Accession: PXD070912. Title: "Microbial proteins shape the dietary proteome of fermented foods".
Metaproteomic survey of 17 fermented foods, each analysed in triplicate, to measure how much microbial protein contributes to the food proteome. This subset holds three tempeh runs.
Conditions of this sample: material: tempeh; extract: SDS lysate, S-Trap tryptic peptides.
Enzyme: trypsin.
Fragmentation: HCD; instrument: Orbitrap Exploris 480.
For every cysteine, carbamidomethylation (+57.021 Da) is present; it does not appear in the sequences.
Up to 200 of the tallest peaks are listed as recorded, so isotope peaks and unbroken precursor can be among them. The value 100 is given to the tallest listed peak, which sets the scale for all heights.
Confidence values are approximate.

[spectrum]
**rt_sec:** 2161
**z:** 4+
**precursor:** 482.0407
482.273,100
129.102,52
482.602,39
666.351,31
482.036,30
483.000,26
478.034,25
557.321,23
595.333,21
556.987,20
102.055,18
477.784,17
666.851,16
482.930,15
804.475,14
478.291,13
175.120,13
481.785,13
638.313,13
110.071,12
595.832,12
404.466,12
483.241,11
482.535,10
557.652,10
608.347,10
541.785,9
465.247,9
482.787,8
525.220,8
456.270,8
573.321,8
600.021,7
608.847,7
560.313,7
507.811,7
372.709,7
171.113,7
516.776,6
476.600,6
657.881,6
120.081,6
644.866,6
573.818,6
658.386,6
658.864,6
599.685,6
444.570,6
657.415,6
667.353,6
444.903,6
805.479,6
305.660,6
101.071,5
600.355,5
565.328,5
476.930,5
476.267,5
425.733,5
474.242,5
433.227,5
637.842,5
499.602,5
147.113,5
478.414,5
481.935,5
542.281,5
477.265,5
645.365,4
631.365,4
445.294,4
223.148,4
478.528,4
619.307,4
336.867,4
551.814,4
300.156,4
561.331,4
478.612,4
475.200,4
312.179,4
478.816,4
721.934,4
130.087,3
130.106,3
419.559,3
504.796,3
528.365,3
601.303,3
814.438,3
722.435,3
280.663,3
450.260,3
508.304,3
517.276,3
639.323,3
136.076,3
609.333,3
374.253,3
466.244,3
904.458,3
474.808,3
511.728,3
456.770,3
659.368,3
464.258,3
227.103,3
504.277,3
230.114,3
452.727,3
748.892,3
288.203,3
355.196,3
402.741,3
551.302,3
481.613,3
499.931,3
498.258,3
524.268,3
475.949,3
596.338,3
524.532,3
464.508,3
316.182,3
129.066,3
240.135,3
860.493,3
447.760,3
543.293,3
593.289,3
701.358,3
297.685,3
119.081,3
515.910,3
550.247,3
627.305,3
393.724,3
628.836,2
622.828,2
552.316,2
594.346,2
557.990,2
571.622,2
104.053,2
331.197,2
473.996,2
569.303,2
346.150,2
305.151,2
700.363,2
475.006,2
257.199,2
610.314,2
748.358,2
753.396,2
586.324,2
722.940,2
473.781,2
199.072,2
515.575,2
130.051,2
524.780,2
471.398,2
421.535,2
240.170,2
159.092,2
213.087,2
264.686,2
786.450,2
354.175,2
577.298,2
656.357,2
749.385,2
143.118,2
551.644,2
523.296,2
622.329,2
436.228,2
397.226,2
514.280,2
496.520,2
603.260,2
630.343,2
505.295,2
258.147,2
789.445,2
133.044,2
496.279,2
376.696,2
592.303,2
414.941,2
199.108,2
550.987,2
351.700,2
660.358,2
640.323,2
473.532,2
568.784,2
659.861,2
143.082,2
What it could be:
1. KKPEKVSNPLFEKRPK | 0.99
Mass error: +4.1 ppm | Intensity explained: 29% | Backbone bonds with an ion: 11 of 15 | Measured neutral mass: 1924.134 Da | Order taken from the database: S7-N8, F11-E12, K13-P15
Assigned peaks: 102.055 [Imm-E] | 120.081 [Imm-F] | 129.102 [b_2(2+)] | 130.087 [y_1-17] | 147.113 [y_1] | 240.170 [b_2-17] | 257.199 [b_2] | 264.686 [y_4(2+)] | 297.685 [b_5-17(2+)] | 336.867 [b_9(3+)] | 355.196 [internal KPE] | 402.741 [y_6(2+)] | 447.760 [b_8-17(2+)] | 456.270 [b_8(2+)] | 456.770 [b_8(2+)+i] | 477.784 [precursor-17(4+)] | 478.034 [precursor-17(4+)+i] | 482.036 [precursor(4+)] | 496.279 [b_9-17(2+)] | 504.796 [b_9(2+)] | 505.295 [b_9(2+)+i] | 507.811 [y_8(2+)] | 528.365 [y_4] | 556.987 [y_14(3+)] | 557.321 [y_14(3+)+i] | 557.652 [y_14(3+)+2i] | 557.990 [y_14(3+)+3i] | 599.685 [y_15(3+)] | 600.021 [y_15(3+)+i] | 600.355 [y_15(3+)+2i] | 608.347 [y_10(2+)] | 608.847 [y_10(2+)+i] | 657.881 [y_11(2+)] | 658.386 [y_11(2+)+i] | 721.934 [y_12(2+)] | 722.435 [y_12(2+)+i] | 722.940 [y_12(2+)+2i] | 786.450 [y_13(2+)] | 804.475 [y_6] | 805.479 [y_6+i]
Probably co-isolated: LGELKDSAADAAKR [z=3] - 171.113 [b_2] | 175.120 [y_1] | 300.156 [b_3] | 374.253 [y_3] | 560.313 [y_5] | 814.438 [b_8]